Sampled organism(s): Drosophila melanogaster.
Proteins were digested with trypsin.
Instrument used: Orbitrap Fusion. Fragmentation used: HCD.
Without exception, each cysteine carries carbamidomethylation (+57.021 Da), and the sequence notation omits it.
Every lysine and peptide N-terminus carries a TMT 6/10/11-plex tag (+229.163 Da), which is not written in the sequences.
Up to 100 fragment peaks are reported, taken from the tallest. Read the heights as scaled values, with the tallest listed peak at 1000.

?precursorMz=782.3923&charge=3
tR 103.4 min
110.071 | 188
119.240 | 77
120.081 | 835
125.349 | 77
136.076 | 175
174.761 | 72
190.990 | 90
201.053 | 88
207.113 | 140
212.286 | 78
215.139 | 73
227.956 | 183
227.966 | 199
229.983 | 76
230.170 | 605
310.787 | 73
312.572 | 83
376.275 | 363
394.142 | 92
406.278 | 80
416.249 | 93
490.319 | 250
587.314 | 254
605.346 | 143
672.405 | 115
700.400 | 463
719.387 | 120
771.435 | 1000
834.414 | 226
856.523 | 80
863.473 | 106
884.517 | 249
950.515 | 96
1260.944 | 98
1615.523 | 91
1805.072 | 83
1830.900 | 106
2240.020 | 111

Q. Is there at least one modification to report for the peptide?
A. No reportable modification.

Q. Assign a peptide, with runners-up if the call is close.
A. WNGLAIMFDSFDNDNK (confidence 99%)

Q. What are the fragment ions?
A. 376.275 y1+ | 490.319 y2+ | 605.346 y3+ | 719.387 y4+ | 834.414 y5+ | 416.249 b1+ | 587.314 b3+ | 700.400 b4+ | 771.435 b5+ | 884.517 b6+ | 672.405 a4+ | 856.523 a6+ | 394.142 internal-MFD | 120.081 imm. F | 230.170 tag ion

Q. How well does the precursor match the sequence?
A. The calculated m/z equals 782.3927; accordingly, the error equals -0.6 ppm.

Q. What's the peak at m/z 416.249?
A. That's b1+ at m/z 416.249, in other words the first residue (W), charge 1+.

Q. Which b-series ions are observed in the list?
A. b1, b3, b4, b5 and b6.

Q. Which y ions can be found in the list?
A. y1, y2, y3, y4 and y5.